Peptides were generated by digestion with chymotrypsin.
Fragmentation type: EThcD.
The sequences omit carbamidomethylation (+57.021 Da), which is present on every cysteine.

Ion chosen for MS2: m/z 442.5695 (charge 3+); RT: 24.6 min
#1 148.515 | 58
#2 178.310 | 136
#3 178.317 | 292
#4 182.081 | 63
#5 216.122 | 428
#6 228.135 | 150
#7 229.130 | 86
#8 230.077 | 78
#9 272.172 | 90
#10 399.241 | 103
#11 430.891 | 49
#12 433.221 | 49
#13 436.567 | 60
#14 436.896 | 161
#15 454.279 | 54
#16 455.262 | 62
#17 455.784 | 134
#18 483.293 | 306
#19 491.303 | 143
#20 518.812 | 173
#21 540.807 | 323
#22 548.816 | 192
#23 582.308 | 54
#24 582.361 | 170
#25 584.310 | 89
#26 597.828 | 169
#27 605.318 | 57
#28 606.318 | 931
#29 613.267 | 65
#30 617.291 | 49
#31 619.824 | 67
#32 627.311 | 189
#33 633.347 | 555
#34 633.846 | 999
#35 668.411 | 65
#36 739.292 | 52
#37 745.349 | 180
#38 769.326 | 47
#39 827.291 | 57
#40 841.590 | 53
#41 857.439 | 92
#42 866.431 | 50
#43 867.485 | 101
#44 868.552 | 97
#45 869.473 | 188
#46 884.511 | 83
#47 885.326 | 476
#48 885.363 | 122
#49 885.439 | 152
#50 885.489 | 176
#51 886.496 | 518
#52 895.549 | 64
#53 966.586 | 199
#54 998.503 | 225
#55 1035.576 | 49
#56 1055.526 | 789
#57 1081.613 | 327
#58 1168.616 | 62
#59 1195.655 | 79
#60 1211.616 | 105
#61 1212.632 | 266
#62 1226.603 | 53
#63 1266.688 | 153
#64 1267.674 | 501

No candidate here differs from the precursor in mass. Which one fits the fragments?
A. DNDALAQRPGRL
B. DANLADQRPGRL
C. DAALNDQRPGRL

A, DNDALAQRPGRL. Matched b, y, c and z ions by option: 15 for A, 8 for B and 8 for C.

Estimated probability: 99%
Peak annotations: y_7++ 399.241, y_8++ 455.784, y_9++ 491.303, y_10++ 548.816, z_5 582.361, z_9++ 483.293, z_10++ 540.807, z_11++ 597.828, b_2 230.077, c_6 617.291, c_7 745.349, c_9 998.503, c_10 1055.526, c_11 1211.616, c_11++ 606.318, z_8+H 895.549, z_9+H 966.586, z_10+H 1081.613, z_11+H 1195.655, p-H2O+++ 436.567, p-NH3+++ 436.896